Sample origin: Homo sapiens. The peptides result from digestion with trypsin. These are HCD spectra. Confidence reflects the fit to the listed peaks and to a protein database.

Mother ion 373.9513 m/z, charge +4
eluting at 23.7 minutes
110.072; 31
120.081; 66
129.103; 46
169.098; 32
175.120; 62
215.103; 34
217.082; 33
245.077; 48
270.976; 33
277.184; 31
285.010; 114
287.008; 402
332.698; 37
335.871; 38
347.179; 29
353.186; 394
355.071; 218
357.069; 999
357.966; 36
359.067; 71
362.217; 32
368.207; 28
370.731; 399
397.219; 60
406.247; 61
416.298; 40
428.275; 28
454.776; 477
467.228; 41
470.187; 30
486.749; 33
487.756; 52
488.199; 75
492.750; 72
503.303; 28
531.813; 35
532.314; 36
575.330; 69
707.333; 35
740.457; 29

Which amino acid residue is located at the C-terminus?
R (arginine).

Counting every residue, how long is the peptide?
Residue count: 14.

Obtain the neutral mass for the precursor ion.
1491.776 Da, i.e. (m/z − 1.00728) × 4.

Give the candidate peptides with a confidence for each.
#1 VDESGPPAPSKPRR | high

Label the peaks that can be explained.
  454.776 y8(2+)
  370.731 y6(2+)
  488.199 b5
  575.330 y11(2+)
  175.120 y1
  406.247 y7(2+)
  335.871 y9(3+)
  532.314 y10(2+) M+1
  531.813 y10(2+)
  215.103 b2
  362.217 y6-NH3(2+)
  470.187 b5-H2O
  740.457 y6
  503.303 y9(2+)
  428.275 y3

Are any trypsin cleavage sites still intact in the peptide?
Yes, 1; the enzyme did not cut after R13.

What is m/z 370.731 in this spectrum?
At m/z 370.731: y6(2+), corresponding to the last 6 residues (PSKPRR), charge 2+.

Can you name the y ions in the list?
y1, y3, y6, y7, y8, y9, y10 and y11.

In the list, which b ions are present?
b2 and b5.